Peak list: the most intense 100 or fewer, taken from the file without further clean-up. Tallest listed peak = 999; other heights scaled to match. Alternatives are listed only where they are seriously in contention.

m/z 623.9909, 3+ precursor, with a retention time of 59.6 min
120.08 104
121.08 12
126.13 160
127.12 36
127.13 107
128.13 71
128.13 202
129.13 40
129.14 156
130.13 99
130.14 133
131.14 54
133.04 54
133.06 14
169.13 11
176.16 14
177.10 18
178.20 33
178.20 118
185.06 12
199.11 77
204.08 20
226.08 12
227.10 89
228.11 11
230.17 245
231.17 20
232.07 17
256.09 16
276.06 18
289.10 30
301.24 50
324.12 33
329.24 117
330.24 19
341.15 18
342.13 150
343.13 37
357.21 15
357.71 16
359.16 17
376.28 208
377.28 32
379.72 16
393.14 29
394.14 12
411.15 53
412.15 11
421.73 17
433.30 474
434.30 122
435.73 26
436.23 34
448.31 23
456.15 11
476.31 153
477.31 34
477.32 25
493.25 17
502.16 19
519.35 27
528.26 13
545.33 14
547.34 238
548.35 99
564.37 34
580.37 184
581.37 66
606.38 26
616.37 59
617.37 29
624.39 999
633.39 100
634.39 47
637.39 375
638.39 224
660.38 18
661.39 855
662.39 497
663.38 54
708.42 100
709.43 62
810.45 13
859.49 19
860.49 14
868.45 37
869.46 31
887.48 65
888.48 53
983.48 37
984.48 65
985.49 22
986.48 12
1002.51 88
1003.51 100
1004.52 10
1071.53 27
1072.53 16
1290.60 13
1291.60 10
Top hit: (+229.16)-VFANPEDC(+57.02)AGFGK(+229.16) (confidence 0.99)
Chemical formula: C78[13C]8H130N18[15N]2O24S
Monoisotopic mass: 1868.9497 Da
Error: +0.6 ppm
Backbone bonds with an ion: 11 of 12
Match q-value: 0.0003
Neutral mass: 1868.951 Da
Interpreted peaks: b(4) 661.39, b(4) isotope 662.39, y(2) 433.30, y(4) 637.39, cleaved tag 230.17, b(3) 547.34, y(4) isotope 638.39, y(1) 376.28, reporter ion 128.13, y(3) 580.37, reporter ion 126.13, reporter ion 129.14, b(2) 476.31, int(PED) 342.13, reporter ion 130.14, y(2) isotope 434.30, b(1) 329.24, reporter ion 127.13, F immonium 120.08, y(5) 708.42, b(7) isotope 1003.51, a(4) 633.39, reporter ion 130.13, b(3) isotope 548.35, int(PE) 227.10, b(7) 1002.51, int(PE-CO) 199.11, reporter ion 128.13, y(3) isotope 581.37, b(6) 887.48, y(5) isotope 709.43, C(cam) immonium 133.04, reporter ion 131.14, b(6) isotope 888.48, a(1) 301.24, a(4) isotope 634.39, reporter ion 129.13, y(6) 868.45, int(PED) isotope 343.13, y(7) 983.48, reporter ion 127.12, b(2) isotope 477.31, int(PED-H2O) 324.12, y(1) isotope 377.28, y(6) isotope 869.46, int(C(+57.02)AG) 289.10, a(3) 519.35, a(2) 448.31, int(C(+57.02)A-CO) 204.08, cleaved tag isotope 231.17, b(1) isotope 330.24, a(6) 859.49, int(PEDC(+57.02)) 502.16, int(NPE) 341.15, int(DC(+57.02)) 276.06, int(C(+57.02)A) 232.07, a(6) isotope 860.49, b(10) 1290.60, F immonium isotope 121.08, int(PE) isotope 228.11, b(7) 2nd isotope 1004.52, b(10) isotope 1291.60

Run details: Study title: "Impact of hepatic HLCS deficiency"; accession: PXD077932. Sampled organism(s): Mus musculus. Conditions of this sample: run type: fraction series; material: liver; genotype: Hlcs floxed; time: 24 h fasted; tmt mix: eGFP-injected control and iCre-injected Hlcs liver knockout; fraction: 8. The sample was digested using trypsin. For these measurements the instrument was Orbitrap Fusion Lumos and fragmentation was done by HCD.